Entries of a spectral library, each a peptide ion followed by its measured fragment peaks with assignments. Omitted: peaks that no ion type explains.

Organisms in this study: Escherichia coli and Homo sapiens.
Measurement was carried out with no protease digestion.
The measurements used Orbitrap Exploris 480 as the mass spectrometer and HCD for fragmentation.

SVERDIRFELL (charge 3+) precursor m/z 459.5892
120.08;6 [imm. F],
132.10;37 [y_1],
159.11;19 [a_2],
187.11;6 [b_2],
245.19;14 [y_2],
277.12;1 [int FE],
298.14;2 [b_3-H2O],
316.15;2 [b_3],
428.74;8 [b_7^2+],
502.27;5 [b_8^2+],
531.31;1 [y_8^2+],
546.30;8 [int IRFE],
557.79;1 [b_9-H2O^2+],
558.28;2 [b_9-NH3^2+],
566.79;100 [b_9^2+],
586.83;3 [y_9-H2O^2+],
587.28;16 [b_5],
595.83;12 [y_9^2+],
614.32;1 [b_10-H2O^2+],
623.33;18 [b_10^2+],
645.37;3 [y_10^2+],
659.39;2 [y_5-H2O],
660.38;2 [y_5-NH3],
839.44;2 [b_7-NH3],
986.50;1 [b_8-NH3],
1115.55;1 [b_9-NH3],
1132.58;1 [b_9]
Certainty: confident, 99%

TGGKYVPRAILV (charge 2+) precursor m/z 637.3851
118.09;5 [y_1],
131.08;1 [a_2],
136.08;5 [imm. Y],
159.08;6 [b_2],
186.12;33 [int GK],
197.13;2 [int VP],
198.09;1 [b_3-H2O],
216.10;3 [b_3],
231.17;9 [y_2],
243.15;7 [int GGK],
326.18;3 [b_4-H2O],
344.19;15 [b_4],
349.19;2 [int GKY],
406.21;2 [int GGKY],
430.25;3 [b_8^2+],
448.26;1 [int GKYV],
465.76;5 [b_9^2+],
479.26;3 [a_5],
489.25;10 [b_5-H2O],
507.26;18 [b_5],
522.30;15 [b_10^2+],
529.84;5 [y_9^2+],
551.37;2 [int PRAIL],
558.35;5 [y_10^2+],
571.39;2 [y_5],
578.85;18 [b_11^2+],
586.86;6 [y_11^2+],
606.32;16 [b_6],
628.38;5 [parent-H2O^2+],
668.45;71 [y_6],
767.51;43 [y_7],
913.50;2 [b_9-NH3],
930.58;100 [y_8],
1026.58;1 [b_10-NH3],
1043.60;11 [b_10],
1115.69;5 [y_10],
1156.69;3 [b_11]
Certainty: confident, 99%